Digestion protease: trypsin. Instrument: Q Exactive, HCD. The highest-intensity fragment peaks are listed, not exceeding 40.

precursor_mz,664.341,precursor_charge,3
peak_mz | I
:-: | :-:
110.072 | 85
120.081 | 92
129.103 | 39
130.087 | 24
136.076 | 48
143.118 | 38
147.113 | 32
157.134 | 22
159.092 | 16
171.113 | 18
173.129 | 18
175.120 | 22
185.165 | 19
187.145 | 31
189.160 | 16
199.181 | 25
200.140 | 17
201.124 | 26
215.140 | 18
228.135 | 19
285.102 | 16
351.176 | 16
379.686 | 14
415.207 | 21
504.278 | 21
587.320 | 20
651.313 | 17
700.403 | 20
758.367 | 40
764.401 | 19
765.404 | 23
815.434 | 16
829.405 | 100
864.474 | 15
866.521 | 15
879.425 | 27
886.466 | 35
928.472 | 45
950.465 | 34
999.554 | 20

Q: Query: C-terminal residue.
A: K, that is, lysine.

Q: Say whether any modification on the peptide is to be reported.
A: Yes. Modification list: oxidation on M2, oxidation on M14 and a diglycine remnant of ubiquitin on K15.

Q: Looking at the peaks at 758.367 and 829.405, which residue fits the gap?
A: The difference is 71.038, which corresponds to alanine (A), residue mass 71.037.

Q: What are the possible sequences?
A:
#1 HM[Oxidation]VFLGGAVLADIM[Oxidation]K[GG]DK | 99%

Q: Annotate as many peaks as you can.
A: 110.072 H immonium, 120.081 F immonium, 129.103 y1-H2O, 130.087 y1-NH3, 143.118 internal-LG-CO, 147.113 y1, 171.113 internal-LG, 228.135 internal-LGG, 285.102 b2, 351.176 b6++, 379.686 b7++, 415.207 b8++, 504.278 y3, 587.320 y4-CH4SO, 651.313 y4, 700.403 y5-CH4SO, 758.367 b7, 764.401 y5, 765.404 b8-CH4SO, 829.405 b8, 864.474 b9-CH4SO, 879.425 y6, 886.466 y7-CH4SO, 928.472 b9, 950.465 y7, 999.554 y8-CH4SO

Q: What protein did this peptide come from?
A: Actin-related protein 2 (ACTR2, P61160), residues 352 to 368.

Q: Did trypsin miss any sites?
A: None.

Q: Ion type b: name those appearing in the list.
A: b2, b6, b7, b8 and b9.